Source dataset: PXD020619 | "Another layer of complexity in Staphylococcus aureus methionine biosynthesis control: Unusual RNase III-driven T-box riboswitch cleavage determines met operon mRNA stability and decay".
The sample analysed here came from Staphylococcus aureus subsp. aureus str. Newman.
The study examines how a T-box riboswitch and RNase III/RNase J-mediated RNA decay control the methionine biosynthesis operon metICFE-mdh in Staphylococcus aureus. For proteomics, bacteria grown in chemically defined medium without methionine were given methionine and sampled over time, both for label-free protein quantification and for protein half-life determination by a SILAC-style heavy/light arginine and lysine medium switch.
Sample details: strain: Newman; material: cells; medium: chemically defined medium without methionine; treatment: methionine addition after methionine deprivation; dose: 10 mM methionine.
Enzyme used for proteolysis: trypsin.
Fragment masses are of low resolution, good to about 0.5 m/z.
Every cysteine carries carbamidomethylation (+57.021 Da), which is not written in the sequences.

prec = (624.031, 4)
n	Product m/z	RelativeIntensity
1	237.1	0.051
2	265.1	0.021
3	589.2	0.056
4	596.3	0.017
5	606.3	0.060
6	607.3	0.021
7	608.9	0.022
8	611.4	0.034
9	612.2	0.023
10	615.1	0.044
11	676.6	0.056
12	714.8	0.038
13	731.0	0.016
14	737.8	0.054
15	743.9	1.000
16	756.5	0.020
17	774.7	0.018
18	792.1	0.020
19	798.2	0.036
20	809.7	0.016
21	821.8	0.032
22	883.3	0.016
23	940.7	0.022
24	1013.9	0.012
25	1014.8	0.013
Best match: TYSDFDFSNHDKDFYFIFGK
Match confidence: 99%
Modified residues: none; Formula: C119H153N25O35; Theoretical neutral mass: 2492.0961 Da; Intensity explained: 78%; Bonds covered: 7 of 19; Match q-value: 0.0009; Taxon: Staphylococcus aureus; Precursor neutral mass: 2492.095 Da; Residues the ladder does not order: F7-Y15, F16-K20
Labelled peaks:
| m/z | ion |
|---|---|
| 237.1 | a2 |
| 265.1 | b2 |
| 589.2 | y14 3+ |
| 611.4 | y5 |
| 676.6 | y16 3+ |
| 714.8 | y17 3+ |
| 743.9 | y18 3+ |
| 756.5 | y6-H2O |
| 798.2 | y19 3+ |
| 940.7 | y15 2+ |